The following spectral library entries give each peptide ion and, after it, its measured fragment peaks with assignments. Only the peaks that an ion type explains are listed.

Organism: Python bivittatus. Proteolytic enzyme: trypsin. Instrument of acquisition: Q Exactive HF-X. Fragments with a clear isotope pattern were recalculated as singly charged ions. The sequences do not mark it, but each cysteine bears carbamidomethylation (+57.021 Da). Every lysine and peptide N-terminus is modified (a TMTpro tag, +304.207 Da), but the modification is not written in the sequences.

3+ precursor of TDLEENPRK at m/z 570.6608
```
1) 305.2141		16 tag ion
2) 352.7393		8 y3++
3) 401.2490		6 y4-NH3++
4) 406.2618		6 b1
5) 451.3199		22 y1
6) 521.2888		41 b2
7) 590.3947		6 y2-NH3
8) 634.3726		16 b3
9) 687.4467		38 y3-NH3
10) 704.4724		6 y3
11) 763.4159		26 b4
12) 818.5161		20 y4
13) 892.4568		17 b5
14) 947.5585		25 y5
15) 1006.4984		6 b6
16) 1076.6031		13 y6
17) 1189.6855		33 y7
18) 1304.7095		6 y8
19) 1709.9656		100 parent
```
P(correct): 99%

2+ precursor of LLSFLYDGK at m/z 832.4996
```
1) 120.0810		14 immonium F
2) 136.0757		6 immonium Y
3) 305.2143		28 tag ion
4) 390.3033		15 a1
5) 418.2984		50 b1
6) 451.3199		27 y1
7) 503.3879		3 a2
8) 508.3412		55 y2
9) 531.3828		25 b2
10) 600.4040		4 b3-H2O
11) 618.4143		22 b3
12) 623.3683		20 y3
13) 737.4872		6 a4
14) 747.4727		9 b4-H2O
15) 765.4831		23 b4
16) 786.4312		24 y4
17) 850.5751		2 a5
18) 878.5674		26 b5
19) 899.5150		14 y5
20) 1041.6276		12 b6
21) 1046.5844		11 y6
22) 1133.6140		17 y7
23) 1156.6566		32 b7
24) 1228.6884		2 y8-H2O
25) 1246.7009		15 y8
26) 1663.9904		100 parent
```
P(correct): 99%

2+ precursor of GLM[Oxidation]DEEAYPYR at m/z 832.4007
```
1) 136.0757		17 immonium Y
2) 175.1189		40 y1
3) 305.2143		20 tag ion
4) 321.1565		8 y2-NH3
5) 362.2355		17 b1
6) 418.2083		41 y3-NH3
7) 435.2350		27 y3
8) 447.3253		16 a2
9) 475.3199		16 b2
10) 581.2725		7 y4-NH3
11) 598.2988		10 y4
12) 669.3354		47 y5
13) 673.3842		27 b4-CH4SO
14) 737.3817		8 b4
15) 798.3776		23 y6
16) 866.4233		6 b5
17) 927.4207		78 y7
18) 931.4698		17 b6-CH4SO
19) 995.4653		7 b6
20) 1002.5062		23 b7-CH4SO
21) 1042.4480		14 y8
22) 1066.5039		12 b7
23) 1125.4844		15 y9-CH4SO
24) 1165.5695		20 b8-CH4SO
25) 1229.5675		9 b8
26) 1238.5713		9 y10-CH4SO
27) 1663.7922		100 parent
```
P(correct): 99%

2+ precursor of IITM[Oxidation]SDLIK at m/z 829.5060
```
1) 305.2143		40 tag ion
2) 390.3034		49 a1
3) 418.2985		91 b1
4) 451.3199		100 y1
5) 531.3827		43 b2
6) 564.4042		24 y2
7) 632.4301		21 b3
8) 677.4878		34 y3
9) 792.5152		11 y4
10) 879.5468		16 y5
11) 917.5257		30 b6-CH4SO
12) 962.5847		13 y6-CH4SO
13) 981.5251		14 b6
14) 1030.6105		18 b7-CH4SO
15) 1063.6338		21 y7-CH4SO
16) 1094.6091		13 b7
17) 1143.6954		19 b8-CH4SO
18) 1176.7162		24 y8-CH4SO
19) 1207.6949		10 b8
20) 1658.0092		75 parent
```
P(correct): 99%